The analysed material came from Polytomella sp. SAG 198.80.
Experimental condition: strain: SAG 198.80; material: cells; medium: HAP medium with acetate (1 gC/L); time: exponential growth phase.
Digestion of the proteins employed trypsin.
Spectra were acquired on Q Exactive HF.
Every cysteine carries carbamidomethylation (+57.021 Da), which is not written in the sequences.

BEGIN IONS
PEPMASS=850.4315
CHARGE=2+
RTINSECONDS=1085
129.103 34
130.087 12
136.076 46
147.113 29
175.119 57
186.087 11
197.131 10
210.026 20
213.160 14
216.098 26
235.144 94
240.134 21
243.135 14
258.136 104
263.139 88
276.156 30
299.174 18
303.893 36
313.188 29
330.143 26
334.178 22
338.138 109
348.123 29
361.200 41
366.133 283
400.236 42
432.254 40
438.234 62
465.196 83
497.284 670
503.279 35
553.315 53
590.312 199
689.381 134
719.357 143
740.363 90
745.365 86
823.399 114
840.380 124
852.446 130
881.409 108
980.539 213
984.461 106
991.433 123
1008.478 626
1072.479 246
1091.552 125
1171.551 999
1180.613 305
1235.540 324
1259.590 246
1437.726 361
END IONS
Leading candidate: VYAGEAEKYVSAGVEK
How sure: 99%
Molecular formula: C76H118N18O26 | Monoisotopic mass: 1698.8465 Da | Bonds covered: 10 of 15 | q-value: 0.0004 | Source protein: Uncharacterized protein (PPAR00522_LOCUS16029, A0A6U0XHU4) | Position in protein: 62-77 | Observed mass: 1698.848 Da | Residues the ladder does not order: V1-Y2, G4-E5, A6-E7, A12-V14
Peak identities: {"y1": 147.113, "y2": 276.156, "y5": 503.279, "y6": 590.312, "y7": 689.381, "y8": 852.446, "y9": 980.539, "y11": 1180.613, "y14": 1437.726, "y14++": 719.357, "b2": 263.139, "b3": 334.178, "y1-H2O": 129.103, "y1-NH3": 130.087, "a2": 235.144, "int SAG": 216.098, "imm(Y)": 136.076}